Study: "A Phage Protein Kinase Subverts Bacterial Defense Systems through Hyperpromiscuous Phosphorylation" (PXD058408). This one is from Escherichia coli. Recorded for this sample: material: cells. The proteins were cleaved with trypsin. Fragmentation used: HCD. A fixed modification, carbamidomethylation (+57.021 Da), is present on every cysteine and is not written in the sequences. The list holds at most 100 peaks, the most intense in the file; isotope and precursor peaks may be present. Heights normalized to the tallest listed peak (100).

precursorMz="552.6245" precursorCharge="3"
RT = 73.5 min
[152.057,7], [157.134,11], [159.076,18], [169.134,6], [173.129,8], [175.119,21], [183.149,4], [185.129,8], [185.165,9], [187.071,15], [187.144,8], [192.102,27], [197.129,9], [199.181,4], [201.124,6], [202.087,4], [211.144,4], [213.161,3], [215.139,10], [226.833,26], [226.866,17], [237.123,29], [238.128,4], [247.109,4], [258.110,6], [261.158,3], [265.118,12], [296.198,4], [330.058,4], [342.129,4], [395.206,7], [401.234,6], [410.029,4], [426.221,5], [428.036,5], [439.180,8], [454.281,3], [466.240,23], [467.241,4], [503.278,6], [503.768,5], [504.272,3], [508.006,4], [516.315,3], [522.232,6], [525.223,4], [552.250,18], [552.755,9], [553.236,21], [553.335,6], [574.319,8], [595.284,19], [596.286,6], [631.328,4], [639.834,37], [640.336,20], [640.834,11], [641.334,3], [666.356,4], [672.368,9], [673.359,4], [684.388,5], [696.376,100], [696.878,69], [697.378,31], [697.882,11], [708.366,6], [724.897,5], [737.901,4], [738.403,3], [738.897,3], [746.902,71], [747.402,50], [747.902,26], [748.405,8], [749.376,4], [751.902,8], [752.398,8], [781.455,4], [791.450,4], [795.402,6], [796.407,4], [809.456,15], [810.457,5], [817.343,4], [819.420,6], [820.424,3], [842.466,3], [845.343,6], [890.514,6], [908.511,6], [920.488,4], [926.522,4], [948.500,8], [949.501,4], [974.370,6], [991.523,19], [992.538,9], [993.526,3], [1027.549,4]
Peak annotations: y1 +R 175.119, y3 +GY 395.206, y4 +A 466.240, y5 +E 595.284, y6 +I 708.366, y7 +S 795.402, y9 +PV 991.523, y10^2 +R 574.319, y11^2 +M 639.834, y12^2 +I 696.376, y13^2 +T 746.902, b2 +YT 265.118, b8 948.500, b11^2 +IEA 631.328, y13-H2O^2 737.901, b2-H2O 247.109, a2 237.123, internal PV-CO 169.134, internal SI-CO 173.129, internal TI-CO 187.144, internal PV 197.129, internal SI 201.124, internal TI 215.139, internal EAG 258.110, internal IMR 401.234, a2 isotope 238.128, y4 isotope 467.241, y5 isotope 596.286, y11^2 isotope 640.336, y11^2 2nd isotope 640.834, y11^2 3rd isotope 641.334, y12^2 isotope 696.878, y12^2 2nd isotope 697.378, y12^2 3rd isotope 697.882, y13-H2O^2 isotope 738.403, y13^2 isotope 747.402, y13^2 2nd isotope 747.902, y13^2 3rd isotope 748.405, y7 isotope 796.407, b8 isotope 949.501
First choice: YTIMRPVSIEAGYR (0.99)
PTMs: none
Molecular formula: C74H118N20O21S
Monoisotopic mass: 1654.8501 Da
Bonds covered: 11 of 13
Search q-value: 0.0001
Protein's organism: Escherichia coli
Neutral mass: 1654.852 Da
Residues whose order the peaks leave open: P6-V7, G12-Y13